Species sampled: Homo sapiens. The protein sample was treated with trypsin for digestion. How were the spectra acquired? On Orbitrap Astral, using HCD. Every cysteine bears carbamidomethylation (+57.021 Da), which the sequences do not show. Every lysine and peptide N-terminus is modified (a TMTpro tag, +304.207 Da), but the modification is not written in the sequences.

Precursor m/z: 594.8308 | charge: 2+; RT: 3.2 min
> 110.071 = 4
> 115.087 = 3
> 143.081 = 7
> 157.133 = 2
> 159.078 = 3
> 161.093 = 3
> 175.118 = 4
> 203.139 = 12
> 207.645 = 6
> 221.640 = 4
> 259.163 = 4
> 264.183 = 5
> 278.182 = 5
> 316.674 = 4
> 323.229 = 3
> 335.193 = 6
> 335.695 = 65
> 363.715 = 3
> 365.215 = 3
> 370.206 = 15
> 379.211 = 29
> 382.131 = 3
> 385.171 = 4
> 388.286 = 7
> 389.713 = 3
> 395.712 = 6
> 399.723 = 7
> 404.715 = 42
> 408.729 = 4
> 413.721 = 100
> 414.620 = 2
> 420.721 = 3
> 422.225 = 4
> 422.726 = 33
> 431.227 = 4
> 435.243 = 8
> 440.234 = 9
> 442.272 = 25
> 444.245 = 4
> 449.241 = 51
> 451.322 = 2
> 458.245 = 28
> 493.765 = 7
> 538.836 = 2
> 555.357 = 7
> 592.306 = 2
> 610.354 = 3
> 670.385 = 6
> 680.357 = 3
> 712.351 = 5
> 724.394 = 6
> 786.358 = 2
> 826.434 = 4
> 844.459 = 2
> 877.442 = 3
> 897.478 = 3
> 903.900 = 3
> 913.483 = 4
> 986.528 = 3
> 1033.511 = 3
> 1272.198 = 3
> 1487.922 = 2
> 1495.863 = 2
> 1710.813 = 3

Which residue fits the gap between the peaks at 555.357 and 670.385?
Subtraction gives 115.028, which matches the residue mass of aspartate (D) (115.027).

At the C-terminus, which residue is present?
Leucine or isoleucine, symbol L/I.

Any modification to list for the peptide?
Negative.

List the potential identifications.
1. HLDSSAAAI, 0.99

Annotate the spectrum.
203.139 -> y2; 442.272 -> b1; 555.357 -> b2; 670.385 -> b3; 379.211 -> b4^2; 844.459 -> b5; 422.726 -> b5^2; 458.245 -> b6^2; 986.528 -> b7; 493.765 -> b7^2; 370.206 -> b4-H2O^2; 826.434 -> b5-H2O; 413.721 -> b5-H2O^2; 897.478 -> b6-H2O; 449.241 -> b6-H2O^2; 115.087 -> int. AA-CO; 143.081 -> int. AA; 110.071 -> immonium H